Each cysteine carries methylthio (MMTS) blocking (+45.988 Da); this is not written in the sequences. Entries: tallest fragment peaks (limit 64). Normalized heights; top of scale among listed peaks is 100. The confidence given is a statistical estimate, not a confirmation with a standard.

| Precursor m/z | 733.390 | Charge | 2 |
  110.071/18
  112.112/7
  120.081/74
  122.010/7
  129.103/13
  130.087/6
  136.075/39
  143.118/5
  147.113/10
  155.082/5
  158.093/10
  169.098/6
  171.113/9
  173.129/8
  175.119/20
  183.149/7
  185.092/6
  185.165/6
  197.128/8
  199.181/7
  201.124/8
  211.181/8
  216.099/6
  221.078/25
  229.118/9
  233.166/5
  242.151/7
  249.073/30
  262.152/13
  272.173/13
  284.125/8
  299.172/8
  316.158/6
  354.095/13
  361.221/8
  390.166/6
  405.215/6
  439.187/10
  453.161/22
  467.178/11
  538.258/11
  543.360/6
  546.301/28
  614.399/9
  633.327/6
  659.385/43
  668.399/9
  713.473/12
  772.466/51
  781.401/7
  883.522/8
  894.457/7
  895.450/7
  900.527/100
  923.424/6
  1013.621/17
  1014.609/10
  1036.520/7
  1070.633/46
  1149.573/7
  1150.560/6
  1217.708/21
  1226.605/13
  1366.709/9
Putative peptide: VCFGIQLLNAVSR (confident)
Modified residues: only the fixed ones | Matched intensity: 61% | Protein's organism: Rattus norvegicus | Precursor neutral mass: 1464.765 Da
Peak labels:
- y8, 900.527
- imm. F, 120.081
- y7, 772.466
- y10, 1070.633
- y6, 659.385
- b2, 249.073
- y5, 546.301
- a2, 221.078
- b4, 453.161
- y11, 1217.708
- y1, 175.119
- y9, 1013.621
- int. CFG, 354.095
- y2, 262.152
- int. CFGI, 467.178
- y1-17, 158.093
- int. GI, 171.113
- y12, 1366.709
- int. GIQ, 299.172
- y3, 361.221
- int. IQ, 242.151
- int. GI-28, 143.118

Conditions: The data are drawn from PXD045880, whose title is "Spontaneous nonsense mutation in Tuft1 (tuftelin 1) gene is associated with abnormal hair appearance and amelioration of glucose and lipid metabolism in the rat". Organism: Rattus norvegicus. Experimental condition: strain: BXH6 recombinant inbred; material: liver; genotype: wild type. Protein digestion was performed with trypsin. MS instrument: Orbitrap Exploris 480 | fragmentation: HCD.